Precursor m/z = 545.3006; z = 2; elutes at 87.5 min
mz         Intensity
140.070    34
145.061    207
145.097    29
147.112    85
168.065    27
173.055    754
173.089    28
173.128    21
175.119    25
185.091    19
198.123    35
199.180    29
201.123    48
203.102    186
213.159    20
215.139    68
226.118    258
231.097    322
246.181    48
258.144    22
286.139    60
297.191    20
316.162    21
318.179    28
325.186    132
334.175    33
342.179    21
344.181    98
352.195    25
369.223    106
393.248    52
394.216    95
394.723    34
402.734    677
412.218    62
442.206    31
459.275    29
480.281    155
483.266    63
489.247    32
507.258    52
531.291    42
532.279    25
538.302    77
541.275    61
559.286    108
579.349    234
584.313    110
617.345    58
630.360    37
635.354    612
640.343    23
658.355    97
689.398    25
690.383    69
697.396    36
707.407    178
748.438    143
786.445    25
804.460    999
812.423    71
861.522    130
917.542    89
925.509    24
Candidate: (carb)-ELPQVSFVK
Confidence: 99%
Cleavages seen: 8 of 8
Fragment ions: a1 145.061; y1 147.112; b1 173.055; internal PQ-CO 198.123; internal PQ 226.118; y2 246.181; a2 258.144; b2 286.139; internal PQV 325.186; internal VSF 334.175; y3 393.248; y7-NH3 2+ 394.216; y7 2+ 402.734; internal PQVS 412.218; y8 2+ 459.275; y4 480.281; internal PQVSF 559.286; y5 579.349; internal PQVSFV 658.355; y6-H2O 689.398; y6-NH3 690.383; y6 707.407; y7-H2O 786.445; y7 804.460; y8 917.542

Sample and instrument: organism=Homo sapiens. Conditions of this sample: strain: NB4; material: cells; medium: RPMI-1640; method: label-free nanoLC-MS/MS, Q Exactive, Top10 HCD. Proteolytic enzyme: trypsin. The peptide ions were fragmented by HCD.